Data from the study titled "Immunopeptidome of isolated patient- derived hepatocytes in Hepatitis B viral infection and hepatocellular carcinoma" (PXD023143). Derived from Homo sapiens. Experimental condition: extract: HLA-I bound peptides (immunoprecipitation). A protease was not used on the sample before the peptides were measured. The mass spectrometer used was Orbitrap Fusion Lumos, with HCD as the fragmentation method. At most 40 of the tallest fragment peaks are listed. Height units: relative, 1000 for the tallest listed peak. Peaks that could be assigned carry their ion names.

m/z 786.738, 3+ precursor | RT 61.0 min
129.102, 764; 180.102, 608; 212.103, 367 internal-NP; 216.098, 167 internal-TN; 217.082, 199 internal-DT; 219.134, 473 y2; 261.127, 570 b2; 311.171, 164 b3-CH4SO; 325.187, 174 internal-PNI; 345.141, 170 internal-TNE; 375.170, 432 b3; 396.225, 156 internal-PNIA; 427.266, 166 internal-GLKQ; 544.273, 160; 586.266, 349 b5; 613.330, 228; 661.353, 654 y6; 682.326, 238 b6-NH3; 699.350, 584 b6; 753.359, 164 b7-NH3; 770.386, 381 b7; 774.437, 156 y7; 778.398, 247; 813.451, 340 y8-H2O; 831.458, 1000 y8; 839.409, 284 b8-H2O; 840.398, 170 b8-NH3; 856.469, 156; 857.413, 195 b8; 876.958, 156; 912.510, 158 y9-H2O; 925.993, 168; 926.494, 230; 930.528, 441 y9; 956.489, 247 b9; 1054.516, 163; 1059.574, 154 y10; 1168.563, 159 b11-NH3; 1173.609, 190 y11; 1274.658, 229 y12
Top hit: LM(ox)NPNIASVQTNEVGLKQADTV
Confidence: 0.99
PTMs: oxidation on M2; Theoretical neutral mass: 2357.1897 Da; Bonds covered: 15 of 21; From protein: Carbamoyl-phosphate synthase [ammonia], mitochondrial (CPS1, P31327); Location: 461-482; Taxon: Homo sapiens